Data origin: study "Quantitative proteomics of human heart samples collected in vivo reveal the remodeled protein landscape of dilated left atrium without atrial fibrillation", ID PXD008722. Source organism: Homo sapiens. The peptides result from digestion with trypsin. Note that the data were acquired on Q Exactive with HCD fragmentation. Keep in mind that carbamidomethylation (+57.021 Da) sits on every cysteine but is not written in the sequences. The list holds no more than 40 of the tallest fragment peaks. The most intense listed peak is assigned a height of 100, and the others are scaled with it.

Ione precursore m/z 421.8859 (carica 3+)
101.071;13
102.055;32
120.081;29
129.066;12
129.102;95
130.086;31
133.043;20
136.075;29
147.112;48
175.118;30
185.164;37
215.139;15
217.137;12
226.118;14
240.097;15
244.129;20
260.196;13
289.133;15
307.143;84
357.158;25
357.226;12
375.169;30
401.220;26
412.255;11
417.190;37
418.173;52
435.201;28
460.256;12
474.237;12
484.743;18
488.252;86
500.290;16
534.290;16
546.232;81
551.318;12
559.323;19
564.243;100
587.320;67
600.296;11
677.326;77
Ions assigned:
| m/z | ion |
|---|---|
| 147.112 | y1 |
| 307.143 | y2 |
| 435.201 | y3 |
| 564.243 | y4 |
| 677.326 | y5 |
| 244.129 | b2 |
| 375.169 | b3 |
| 488.252 | b4 |
| 587.320 | b5 |
| 129.102 | y1-H2O |
| 130.086 | y1-NH3 |
| 289.133 | y2-H2O |
| 417.190 | y3-H2O |
| 418.173 | y3-NH3 |
| 546.232 | y4-H2O |
| 226.118 | b2-H2O |
| 357.158 | b3-H2O |
| 460.256 | a4 |
| 559.323 | a5 |
| 101.071 | immonium Q |
| 102.055 | immonium E |
| 133.043 | immonium C(cam) |
Best match: DKMLVIEQCK (almost certain)
Formula: C53H94N14O17S2; Calculated mass: 1262.6363 Da; Precursor mass error: -0.3 ppm; Bond coverage: 8 of 9; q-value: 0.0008; Protein match: T-complex protein 1 subunit epsilon (CCT5, P48643); Protein positions: 369-378; Residues the ladder does not order: D1-K2